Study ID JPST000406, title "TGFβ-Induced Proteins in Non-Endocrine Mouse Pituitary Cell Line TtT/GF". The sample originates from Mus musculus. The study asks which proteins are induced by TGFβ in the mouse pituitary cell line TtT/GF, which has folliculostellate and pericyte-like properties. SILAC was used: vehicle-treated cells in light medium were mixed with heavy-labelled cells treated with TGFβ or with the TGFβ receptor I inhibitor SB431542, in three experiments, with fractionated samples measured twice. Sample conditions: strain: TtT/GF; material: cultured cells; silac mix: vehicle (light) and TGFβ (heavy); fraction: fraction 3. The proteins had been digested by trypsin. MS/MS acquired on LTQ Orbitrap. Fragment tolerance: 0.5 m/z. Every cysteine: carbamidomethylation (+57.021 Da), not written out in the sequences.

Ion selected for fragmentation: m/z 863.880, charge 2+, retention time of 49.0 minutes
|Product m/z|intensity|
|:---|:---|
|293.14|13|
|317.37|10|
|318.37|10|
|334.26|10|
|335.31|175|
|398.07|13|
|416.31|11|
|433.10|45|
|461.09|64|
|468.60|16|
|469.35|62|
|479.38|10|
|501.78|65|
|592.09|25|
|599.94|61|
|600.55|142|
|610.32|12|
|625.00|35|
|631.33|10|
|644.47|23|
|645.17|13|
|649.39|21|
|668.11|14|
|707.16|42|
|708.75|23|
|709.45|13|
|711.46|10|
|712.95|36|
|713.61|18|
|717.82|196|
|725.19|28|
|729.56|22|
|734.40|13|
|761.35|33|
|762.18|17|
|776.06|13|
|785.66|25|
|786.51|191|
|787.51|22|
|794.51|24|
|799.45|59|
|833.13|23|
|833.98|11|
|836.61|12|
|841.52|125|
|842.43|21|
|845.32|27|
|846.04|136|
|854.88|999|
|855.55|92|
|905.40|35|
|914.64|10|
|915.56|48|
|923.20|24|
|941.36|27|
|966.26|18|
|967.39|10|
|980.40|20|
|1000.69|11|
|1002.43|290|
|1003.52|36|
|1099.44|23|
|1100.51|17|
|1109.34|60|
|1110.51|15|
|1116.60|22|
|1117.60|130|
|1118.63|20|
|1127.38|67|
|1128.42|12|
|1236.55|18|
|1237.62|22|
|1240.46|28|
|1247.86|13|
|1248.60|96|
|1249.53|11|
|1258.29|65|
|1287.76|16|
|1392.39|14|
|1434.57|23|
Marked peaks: y3 +PGR[Label:13C(6)] at 335.31, y4 +K[Label:13C(6)] at 469.35, y5 +M at 600.55, y6 +E at 729.56, y7 +G at 786.51, y8 +E at 915.56, y9 +S at 1002.43, y9^2+ at 501.78, y10 +D at 1117.60, y11 +M at 1248.60, y11^2+ at 625.00, y12 +W at 1434.57, y12^2+ at 717.82, y13^2+ +Y at 799.45, b5 at 725.19, b7 +SE at 941.36, b9 +GE at 1127.38, b10 +M at 1258.29, b3-H2O at 461.09, b5-H2O at 707.16, b6-H2O at 794.51, b7-H2O at 923.20, b9-H2O at 1109.34, b10-H2O at 1240.46, prec-H2O^2+ at 854.88, y7 iso1 at 787.51, y9 iso1 at 1003.52, b9-H2O iso1 at 1110.51, y10 iso1 at 1118.63, b9 iso1 at 1128.42, y11 iso1 at 1249.53
Sequence: EYWMDSEGEMK[Label:13C(6)]PGR[Label:13C(6)]
Probability correct: 99%
Elemental formula: C61[13C]12H107N19O25S2
Theoretical neutral mass: 1725.7530 Da
Bonds covered: 11 of 13
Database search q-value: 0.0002